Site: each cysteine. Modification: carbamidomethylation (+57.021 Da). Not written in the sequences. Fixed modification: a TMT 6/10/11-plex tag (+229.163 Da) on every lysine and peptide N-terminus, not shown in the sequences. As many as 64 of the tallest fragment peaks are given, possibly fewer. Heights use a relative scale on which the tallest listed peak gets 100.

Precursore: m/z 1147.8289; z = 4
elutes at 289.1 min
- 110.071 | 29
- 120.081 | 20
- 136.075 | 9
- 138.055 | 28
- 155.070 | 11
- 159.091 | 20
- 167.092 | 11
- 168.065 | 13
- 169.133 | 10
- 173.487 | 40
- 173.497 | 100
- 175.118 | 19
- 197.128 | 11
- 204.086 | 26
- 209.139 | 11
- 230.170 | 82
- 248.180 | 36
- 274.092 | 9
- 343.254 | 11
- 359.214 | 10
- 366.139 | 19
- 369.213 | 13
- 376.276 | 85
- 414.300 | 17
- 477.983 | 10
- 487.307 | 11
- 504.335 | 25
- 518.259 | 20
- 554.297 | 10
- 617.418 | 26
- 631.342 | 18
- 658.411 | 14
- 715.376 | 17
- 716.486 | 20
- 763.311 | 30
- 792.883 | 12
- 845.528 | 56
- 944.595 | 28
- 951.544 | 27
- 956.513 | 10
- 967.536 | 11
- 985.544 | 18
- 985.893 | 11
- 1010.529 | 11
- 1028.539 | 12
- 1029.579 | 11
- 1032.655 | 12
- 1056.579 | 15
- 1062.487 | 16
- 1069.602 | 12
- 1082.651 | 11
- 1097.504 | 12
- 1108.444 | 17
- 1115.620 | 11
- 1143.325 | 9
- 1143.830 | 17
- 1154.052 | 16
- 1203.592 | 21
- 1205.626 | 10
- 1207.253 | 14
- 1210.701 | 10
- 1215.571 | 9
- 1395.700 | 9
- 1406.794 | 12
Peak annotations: imm. H (110.071), imm. W (159.091), intact tag (230.170), b1 (359.214), y1 (376.276), y2-NH3 (487.307), y2 (504.335), y3 (617.418), y4 (716.486), b4 (763.311), y5 (845.528), y6 (944.595), b14²⁺ (1097.504), b7 (1108.444), precursor-H2O⁴⁺ (1143.325), b15²⁺ (1154.052), b16²⁺ (1203.592), y8 (1210.701), b27³⁺ (1215.571)
ID: ECEDVMDWINDKEAIVTSEELGQDLEHVEVLQK (high)
PTMs: only the fixed ones | Elemental formula: C190[13C]12H322N45[15N]3O68S2 | Calculated monoisotopic mass: 4587.2969 Da | Mass error: -2.3 ppm | Intensity explained: 40% | Bond coverage: 13 of 32 | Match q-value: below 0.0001 | Species: Sus scrofa | Neutral mass: 4587.286 Da

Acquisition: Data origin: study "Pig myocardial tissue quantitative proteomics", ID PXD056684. Origin (species): Sus scrofa domesticus. Experimental condition: strain: Large White; material: myocardial tissue. Proteins were cut into peptides with trypsin. Mass spectrometer Orbitrap Fusion, fragmentation HCD.